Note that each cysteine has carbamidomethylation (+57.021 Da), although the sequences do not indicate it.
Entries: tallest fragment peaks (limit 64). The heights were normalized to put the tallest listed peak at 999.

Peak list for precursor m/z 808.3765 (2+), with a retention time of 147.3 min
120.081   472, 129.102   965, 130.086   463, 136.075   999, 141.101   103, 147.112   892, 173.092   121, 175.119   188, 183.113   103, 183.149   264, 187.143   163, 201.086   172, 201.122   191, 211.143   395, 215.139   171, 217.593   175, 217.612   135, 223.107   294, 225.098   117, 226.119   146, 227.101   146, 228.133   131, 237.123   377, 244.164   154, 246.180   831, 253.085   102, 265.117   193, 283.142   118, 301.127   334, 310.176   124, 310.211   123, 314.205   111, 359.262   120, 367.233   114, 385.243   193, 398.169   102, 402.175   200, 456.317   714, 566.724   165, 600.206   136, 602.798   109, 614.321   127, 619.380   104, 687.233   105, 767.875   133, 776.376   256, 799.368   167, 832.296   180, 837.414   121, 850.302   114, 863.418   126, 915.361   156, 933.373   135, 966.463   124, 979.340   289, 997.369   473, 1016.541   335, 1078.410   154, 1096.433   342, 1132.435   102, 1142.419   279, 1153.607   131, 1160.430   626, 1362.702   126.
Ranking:
1. EAM(ox)DHSYFYPIVK | 99%
Mods: oxidation on M3
Molecular formula: C75H106N16O22S
Theoretical neutral mass: 1614.7388 Da
Matched intensity: 65%
Bonds covered: 10 of 12
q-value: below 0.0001
Source protein: Casein kinase II subunit alpha isoform X1 (csnk2a1, A0AC58HFB8)
Protein positions: 317-329
Protein's organism: Danio rerio
Identified fragments:
147.11,y1
246.18,y2
359.26,y3
456.32,y4
619.38,y5
1016.54,y8
1153.61,y9
201.09,b2
600.21,b5
687.23,b6
850.30,b7
997.37,b8
1160.43,b9
129.10,y1-H2O
130.09,y1-NH3
832.30,b7-H2O
933.37,b8-CH4SO
1096.43,b9-CH4SO
1142.42,b9-H2O
173.09,a2
1132.44,a9
776.38,precursor-CH4SO^2
799.37,precursor-H2O^2
183.15,int PI-CO
211.14,int PI
225.10,int HS
310.21,int PIV
398.17,int SYF
120.08,imm(F)
136.08,imm(Y)

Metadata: The analysed material came from Danio rerio. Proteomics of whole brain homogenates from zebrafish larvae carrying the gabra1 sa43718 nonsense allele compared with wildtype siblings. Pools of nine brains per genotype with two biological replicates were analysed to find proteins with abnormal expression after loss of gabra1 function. Sample details: material: whole brain homogenate. Enzymatic digestion was performed using trypsin. Measured on Q Exactive.